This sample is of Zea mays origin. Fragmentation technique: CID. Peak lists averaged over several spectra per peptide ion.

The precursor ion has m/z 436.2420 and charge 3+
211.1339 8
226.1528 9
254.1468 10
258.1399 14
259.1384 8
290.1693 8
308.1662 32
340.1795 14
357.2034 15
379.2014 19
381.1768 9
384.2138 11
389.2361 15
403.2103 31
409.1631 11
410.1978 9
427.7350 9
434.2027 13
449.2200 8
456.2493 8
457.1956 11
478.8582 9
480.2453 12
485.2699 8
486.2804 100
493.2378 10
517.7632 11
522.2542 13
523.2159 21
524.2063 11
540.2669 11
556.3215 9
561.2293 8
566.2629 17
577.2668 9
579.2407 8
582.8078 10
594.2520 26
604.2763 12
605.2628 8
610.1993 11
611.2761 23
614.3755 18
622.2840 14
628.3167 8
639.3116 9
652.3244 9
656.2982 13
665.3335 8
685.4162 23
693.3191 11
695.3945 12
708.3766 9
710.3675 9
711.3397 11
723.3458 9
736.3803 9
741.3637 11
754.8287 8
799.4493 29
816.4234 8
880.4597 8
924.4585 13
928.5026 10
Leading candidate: VHAAENAKPLEK
Assignment confidence: almost certain
Could also be: -
Chemical formula: C57H95N17O18
Calculated mass: 1305.7041 Da
Explained intensity: 41%
Residues whose order the peaks leave open: H2-A3, L10-K12
Marked peaks: 486.28: y4; 308.17: b3; 403.21: y11³⁺; 799.45: y7; 685.42: y6; 379.20: b4; 614.38: y5; 389.24: y3; 340.18: int. PLE; 622.28: b6; 258.14: y2-H2O; 604.28: b6-H2O; 693.32: b7; 928.50: y8; 605.26: b6-NH3; 665.33: a7